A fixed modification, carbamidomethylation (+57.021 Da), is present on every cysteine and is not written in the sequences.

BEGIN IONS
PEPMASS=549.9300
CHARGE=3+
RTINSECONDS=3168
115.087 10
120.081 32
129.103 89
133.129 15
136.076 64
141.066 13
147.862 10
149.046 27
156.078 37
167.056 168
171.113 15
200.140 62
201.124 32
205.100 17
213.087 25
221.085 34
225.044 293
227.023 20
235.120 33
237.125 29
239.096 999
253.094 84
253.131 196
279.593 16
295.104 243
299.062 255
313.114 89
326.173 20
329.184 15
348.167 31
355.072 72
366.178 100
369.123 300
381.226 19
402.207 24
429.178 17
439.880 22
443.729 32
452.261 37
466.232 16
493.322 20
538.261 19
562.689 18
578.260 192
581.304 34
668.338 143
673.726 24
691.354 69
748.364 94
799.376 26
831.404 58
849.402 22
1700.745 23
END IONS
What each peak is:
253.13 y2
578.26 b5
668.34 y6
366.18 b3
748.36 b7
253.09 b2
831.40 b8-18
156.08 y1
452.26 y4
581.30 y5
235.12 y2-18
348.17 b3-18
799.38 y7
849.40 b8
326.17 int(DIP)
381.23 y3
329.18 int(EAK)
Rank 1: HDIPDLGTMSEAKPH (confidence 90%)
Mods: none
Chemical formula: C70H110N20O24S
Monoisotopic mass: 1646.7723 Da
Precursor error: -2.5 ppm
Backbone bonds with an ion: 11 of 14
Protein's organism: Homo sapiens
Neutral mass: 1646.768 Da

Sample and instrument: The analysed material came from Homo sapiens. Sample details: material: cultured cells; fraction: HILIC fraction 12. Fragment ions were generated by HCD.